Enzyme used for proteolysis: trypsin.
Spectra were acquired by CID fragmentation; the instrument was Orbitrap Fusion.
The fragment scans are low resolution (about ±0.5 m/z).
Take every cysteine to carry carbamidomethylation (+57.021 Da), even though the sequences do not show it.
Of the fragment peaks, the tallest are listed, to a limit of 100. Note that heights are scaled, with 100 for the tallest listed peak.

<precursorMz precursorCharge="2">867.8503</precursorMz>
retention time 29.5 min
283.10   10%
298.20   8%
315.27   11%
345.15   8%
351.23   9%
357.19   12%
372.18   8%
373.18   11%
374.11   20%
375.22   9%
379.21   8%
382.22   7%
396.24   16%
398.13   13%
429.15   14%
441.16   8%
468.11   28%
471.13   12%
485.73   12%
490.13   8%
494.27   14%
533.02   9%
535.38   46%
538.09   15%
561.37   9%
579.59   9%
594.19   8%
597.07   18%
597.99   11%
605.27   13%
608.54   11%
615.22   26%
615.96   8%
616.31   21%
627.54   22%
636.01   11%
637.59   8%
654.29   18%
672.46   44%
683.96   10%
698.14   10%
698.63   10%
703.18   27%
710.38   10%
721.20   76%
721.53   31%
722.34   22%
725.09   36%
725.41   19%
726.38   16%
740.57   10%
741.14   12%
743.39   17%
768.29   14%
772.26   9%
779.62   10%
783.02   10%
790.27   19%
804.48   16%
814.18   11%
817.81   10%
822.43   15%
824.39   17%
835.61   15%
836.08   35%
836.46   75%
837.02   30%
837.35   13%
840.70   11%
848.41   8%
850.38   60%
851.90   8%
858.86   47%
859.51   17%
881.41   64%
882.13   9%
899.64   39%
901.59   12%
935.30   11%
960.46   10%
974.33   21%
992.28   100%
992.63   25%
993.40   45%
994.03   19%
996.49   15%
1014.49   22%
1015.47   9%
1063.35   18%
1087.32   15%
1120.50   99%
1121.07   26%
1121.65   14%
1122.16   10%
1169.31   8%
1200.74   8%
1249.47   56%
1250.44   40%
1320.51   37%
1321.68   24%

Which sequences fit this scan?
1. GGGGGEAEGAGVDGECAER (0.99)

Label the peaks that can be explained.
357.19 = y3-18, 468.11 = b7-18, 535.38 = y4, 615.22 = b8, 654.29 = b9-18, 672.46 = b9, 721.20 = y6, 725.41 = b10-18 or y14(2+), 743.39 = b10, 836.46 = y7, 858.86 = p-18(2+), 881.41 = b12-18, 899.64 = b12, 935.30 = y8, 992.28 = y9, 996.49 = b13-18, 1014.49 = b13, 1015.47 = b13 isotope, 1063.35 = y10, 1120.50 = y11, 1249.47 = y12, 1250.44 = y12 isotope, 1320.51 = y13, 1321.68 = y13 isotope

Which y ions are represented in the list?
y4, y6, y7, y8, y9, y10, y11, y12 and y13.